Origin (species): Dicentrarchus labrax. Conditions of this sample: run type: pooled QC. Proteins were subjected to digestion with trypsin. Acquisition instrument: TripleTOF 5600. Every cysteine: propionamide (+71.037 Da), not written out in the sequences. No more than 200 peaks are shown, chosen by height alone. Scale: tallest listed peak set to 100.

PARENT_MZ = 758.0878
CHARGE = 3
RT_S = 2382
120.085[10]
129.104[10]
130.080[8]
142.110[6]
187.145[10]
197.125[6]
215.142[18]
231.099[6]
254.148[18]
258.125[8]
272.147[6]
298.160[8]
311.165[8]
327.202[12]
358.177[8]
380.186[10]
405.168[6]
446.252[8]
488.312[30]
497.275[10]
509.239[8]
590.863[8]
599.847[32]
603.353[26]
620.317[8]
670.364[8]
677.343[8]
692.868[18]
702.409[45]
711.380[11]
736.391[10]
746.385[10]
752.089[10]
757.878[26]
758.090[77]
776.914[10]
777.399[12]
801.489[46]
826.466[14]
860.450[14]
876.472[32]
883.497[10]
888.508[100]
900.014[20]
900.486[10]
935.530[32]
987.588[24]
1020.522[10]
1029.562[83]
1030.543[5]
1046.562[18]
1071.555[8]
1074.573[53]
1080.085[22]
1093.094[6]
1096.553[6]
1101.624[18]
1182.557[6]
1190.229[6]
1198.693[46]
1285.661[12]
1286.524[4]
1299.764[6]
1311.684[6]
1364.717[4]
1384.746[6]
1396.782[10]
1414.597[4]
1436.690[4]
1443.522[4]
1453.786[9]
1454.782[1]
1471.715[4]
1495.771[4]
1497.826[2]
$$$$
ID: LTGMAFRVPTPNVSVVDLTVR - 99%
Modifications: none; Chemical formula: C101H170N28O29S; Calculated mass: 2271.2409 Da; Mass error: +0.3 ppm; Intensity explained: 72%; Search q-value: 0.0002; Observed mass: 2271.242 Da
Labelled peaks: 488.312 is y4; 603.353 is y5; 702.409 is y6; 801.489 is y7; 888.508 is y8; 987.588 is y9; 1101.624 is y10; 1198.693 is y11; 599.847 is y11(2+); 1396.782 is y13; 826.466 is y15(2+); 900.014 is y16(2+); 935.530 is y17(2+); 1029.562 is y19(2+); 1080.085 is y20(2+); 215.142 is b2; 777.399 is b7; 876.472 is b8; 1074.573 is b10; 1285.661 is b12; 1384.746 is b13; 692.868 is b13(2+); 736.391 is b14(2+); 1071.555 is y20-NH3(2+); 197.125 is b2-H2O; 254.148 is b3-H2O; 1453.786 is b14-H2O; 776.914 is b15-H2O(2+); 187.145 is a2; 752.089 is parent-H2O(3+); 758.090 is parent(3+); 497.275 is internal-PNVSV; 1454.782 is b14-H2O M+1